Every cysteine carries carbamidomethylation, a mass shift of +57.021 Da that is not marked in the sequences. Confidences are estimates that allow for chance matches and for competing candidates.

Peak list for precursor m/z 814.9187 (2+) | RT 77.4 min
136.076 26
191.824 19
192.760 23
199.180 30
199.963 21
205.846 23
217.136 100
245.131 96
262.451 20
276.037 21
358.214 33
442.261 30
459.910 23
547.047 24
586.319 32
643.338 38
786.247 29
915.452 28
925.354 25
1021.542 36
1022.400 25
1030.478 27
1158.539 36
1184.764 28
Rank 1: MILIQDGSQGPNIDK
Probability correct: 0.90
Elemental formula: C69H117N19O24S; Monoisotopic mass: 1627.8240 Da; Precursor error: -0.7 ppm; Explained intensity: 49%; Bonds covered: 7 of 14; Residues whose order the peaks leave open: M1-I2, G7-Q9, P11-K15
Fragment assignments:
136.076 26 none
191.824 19 none
192.760 23 none
199.180 30 none
199.963 21 none
205.846 23 none
217.136 100 a2
245.131 96 b2
262.451 20 none
276.037 21 none
358.214 33 b3
442.261 30 none
459.910 23 none
547.047 24 none
586.319 32 y5
643.338 38 y6
786.247 29 none
915.452 28 y9
925.354 25 none
1021.542 36 none
1022.400 25 none
1030.478 27 y10
1158.539 36 y11
1184.764 28 none

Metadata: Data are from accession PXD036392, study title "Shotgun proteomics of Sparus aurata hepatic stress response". The sample analysed here came from Sparus aurata. Conditions of this sample: material: liver; trial: overcrowding; time: 54 days. Protease for the digest: trypsin. MS/MS acquired on Q Exactive.